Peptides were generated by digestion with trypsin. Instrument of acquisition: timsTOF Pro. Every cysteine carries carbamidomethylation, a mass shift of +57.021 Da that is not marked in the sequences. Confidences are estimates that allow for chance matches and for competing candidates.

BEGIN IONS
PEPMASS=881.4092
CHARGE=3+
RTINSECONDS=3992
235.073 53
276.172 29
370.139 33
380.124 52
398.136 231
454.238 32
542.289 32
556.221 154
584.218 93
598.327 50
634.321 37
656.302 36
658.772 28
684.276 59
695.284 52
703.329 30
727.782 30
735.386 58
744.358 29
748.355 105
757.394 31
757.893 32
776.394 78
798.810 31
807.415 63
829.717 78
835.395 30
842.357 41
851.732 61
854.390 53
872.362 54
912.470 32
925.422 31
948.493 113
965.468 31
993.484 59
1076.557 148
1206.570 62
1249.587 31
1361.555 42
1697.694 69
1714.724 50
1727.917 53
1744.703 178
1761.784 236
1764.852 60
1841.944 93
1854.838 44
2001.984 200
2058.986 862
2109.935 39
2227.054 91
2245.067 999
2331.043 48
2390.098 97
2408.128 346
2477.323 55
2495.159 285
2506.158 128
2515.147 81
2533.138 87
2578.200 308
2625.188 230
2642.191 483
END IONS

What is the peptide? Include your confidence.
M[Oxidation]SYWGCDLTHWIQGGVHQHSVK, 99%

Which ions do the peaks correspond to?
2245.067 → y19
2058.986 → y18
2642.191 → precursor
2408.128 → y20
2495.159 → y21
398.136 → b3
2001.984 → y17
556.221 → a4
1076.557 → y10
948.493 → y9
2390.098 → y20-H2O
584.218 → b4
1841.944 → y16
2227.054 → y19-H2O
807.415 → y14++
735.386 → y6
235.073 → b2
380.124 → b3-H2O
598.327 → y5
370.139 → a3
912.470 → y16-H2O++

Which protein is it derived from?
Mucin-19-like (LOC106588549, A0ABM3E283, Salmo salar), residues 1 to 22.

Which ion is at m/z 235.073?
The ion b2 accounts for m/z 235.073: the first 2 residues (MS), charge 1+.

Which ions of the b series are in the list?
b2, b3 and b4.

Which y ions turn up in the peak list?
y5, y6, y9, y10, y14, y16, y17, y18, y19, y20 and y21.